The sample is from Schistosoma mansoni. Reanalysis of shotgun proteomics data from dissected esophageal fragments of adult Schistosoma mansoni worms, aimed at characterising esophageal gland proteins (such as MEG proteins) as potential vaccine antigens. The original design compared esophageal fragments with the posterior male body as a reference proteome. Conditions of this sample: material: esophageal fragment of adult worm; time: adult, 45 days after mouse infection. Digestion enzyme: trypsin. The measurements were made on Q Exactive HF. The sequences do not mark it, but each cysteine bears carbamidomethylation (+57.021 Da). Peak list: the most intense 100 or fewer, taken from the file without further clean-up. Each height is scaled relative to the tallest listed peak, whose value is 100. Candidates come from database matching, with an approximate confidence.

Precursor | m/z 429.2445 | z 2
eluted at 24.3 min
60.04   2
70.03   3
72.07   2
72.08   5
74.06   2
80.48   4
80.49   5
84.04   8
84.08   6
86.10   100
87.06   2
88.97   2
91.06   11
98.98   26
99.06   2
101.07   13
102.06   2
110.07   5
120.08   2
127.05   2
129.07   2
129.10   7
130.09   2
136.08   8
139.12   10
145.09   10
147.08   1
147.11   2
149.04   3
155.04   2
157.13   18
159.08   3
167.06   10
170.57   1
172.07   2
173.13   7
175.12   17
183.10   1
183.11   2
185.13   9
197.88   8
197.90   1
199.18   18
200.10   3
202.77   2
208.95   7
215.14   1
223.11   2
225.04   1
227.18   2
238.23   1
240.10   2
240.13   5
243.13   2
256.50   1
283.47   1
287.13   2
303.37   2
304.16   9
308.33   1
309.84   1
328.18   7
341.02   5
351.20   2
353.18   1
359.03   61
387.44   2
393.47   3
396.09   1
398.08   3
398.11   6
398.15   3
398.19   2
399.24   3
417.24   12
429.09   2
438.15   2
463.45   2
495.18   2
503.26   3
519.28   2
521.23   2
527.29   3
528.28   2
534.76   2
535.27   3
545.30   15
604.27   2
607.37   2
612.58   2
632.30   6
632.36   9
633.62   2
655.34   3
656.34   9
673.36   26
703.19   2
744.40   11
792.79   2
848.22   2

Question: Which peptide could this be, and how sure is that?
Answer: LAQQLER, probability 99%

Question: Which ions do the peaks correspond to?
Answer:
imm(E-H2O) 84.04
imm(L/I) 86.10
imm(Q) 101.07
imm(E) 102.06
a2 157.13
y1 175.12
b2 185.13
y2-NH3 287.13
y2 304.16
y5-H2O++ 328.18
y3-H2O 399.24
y3 417.24
y4-H2O 527.29
y4-NH3 528.28
y4 545.30
y5-NH3 656.34
y5 673.36
y6 744.40

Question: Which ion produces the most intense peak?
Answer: The peak at m/z 86.10 is the ion imm(L/I), which here means the immonium ion of leucine or isoleucine.

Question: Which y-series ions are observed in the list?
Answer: y1, y2, y3, y4, y5 and y6.

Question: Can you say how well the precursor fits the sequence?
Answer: m/z (calc) = 429.2456; error = -2.6 ppm.

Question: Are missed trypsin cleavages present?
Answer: No site was missed.